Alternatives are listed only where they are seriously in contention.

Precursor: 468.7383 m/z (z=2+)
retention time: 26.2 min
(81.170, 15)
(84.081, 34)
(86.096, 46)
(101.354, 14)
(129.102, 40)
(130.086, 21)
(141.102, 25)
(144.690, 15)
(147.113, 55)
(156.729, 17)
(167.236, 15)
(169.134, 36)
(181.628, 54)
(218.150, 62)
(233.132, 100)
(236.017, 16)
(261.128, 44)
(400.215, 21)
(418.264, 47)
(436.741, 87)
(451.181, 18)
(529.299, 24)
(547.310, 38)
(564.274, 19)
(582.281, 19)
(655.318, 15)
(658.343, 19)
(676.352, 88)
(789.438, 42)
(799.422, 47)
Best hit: M(ox)LEESIAK (high, 99%)
Molecular formula: C39H69N9O15S | Precursor error: -1.4 ppm | Cleavages seen: 6 of 7 | Measured neutral mass: 935.462 Da | Order not shown by the fragments: S5-I6
Marked peaks: imm K-NH3 = 84.081; imm L/I = 86.096; y1-H2O = 129.102; y1-NH3 = 130.086; y1 = 147.113; y2 = 218.150; a2 = 233.132; b2 = 261.128; y4 = 418.264; p-CH4SO++ = 436.741; y5-H2O = 529.299; y5 = 547.310; y6-H2O = 658.343; y6 = 676.352; y7 = 789.438

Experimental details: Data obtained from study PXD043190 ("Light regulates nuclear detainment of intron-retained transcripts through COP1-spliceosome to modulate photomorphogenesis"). The origin of the sample is Arabidopsis thaliana. Experimental condition: genotype: DCS2 overexpression (YFP tag); treatment: immunoprecipitation bait DCS2 (YFP tag). Protease: trypsin. How were the spectra acquired? On Orbitrap Fusion, using HCD.